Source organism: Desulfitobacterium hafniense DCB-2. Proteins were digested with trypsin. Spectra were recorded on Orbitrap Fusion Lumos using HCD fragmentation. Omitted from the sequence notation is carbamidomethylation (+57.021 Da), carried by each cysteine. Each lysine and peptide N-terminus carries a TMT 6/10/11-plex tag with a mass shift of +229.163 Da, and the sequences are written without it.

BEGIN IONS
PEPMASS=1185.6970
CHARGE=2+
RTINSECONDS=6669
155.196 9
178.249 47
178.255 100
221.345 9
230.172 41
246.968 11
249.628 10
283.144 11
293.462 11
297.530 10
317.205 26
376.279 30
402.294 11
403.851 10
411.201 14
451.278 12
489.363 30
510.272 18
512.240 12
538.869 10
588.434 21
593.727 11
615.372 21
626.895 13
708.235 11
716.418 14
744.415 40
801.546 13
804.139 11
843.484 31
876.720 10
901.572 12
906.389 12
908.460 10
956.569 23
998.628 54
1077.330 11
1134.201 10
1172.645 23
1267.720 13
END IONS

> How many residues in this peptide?
A total of 18 residues.

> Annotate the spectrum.
998.628 → y7+
230.172 → intact tag
744.415 → b5+
843.484 → b6+
489.363 → y2+
376.279 → y1+
317.205 → b1+
956.569 → b7+
1172.645 → b9+
615.372 → b4+
588.434 → y3+
510.272 → int. PGQQV
411.201 → int. PGQQ
716.418 → a5+
1267.720 → b10-H2O+
901.572 → y6+
283.144 → int. PGQ
402.294 → a2+

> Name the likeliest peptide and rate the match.
  SIGQEVLESLSPGQQVIK, 0.99

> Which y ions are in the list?
y1, y2, y3, y6 and y7.

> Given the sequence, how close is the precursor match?
m/z (calc) = 1185.6859; error = +9.4 ppm.

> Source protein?
Signal recognition particle protein (ffh, B8FRL7), residues 59 to 76.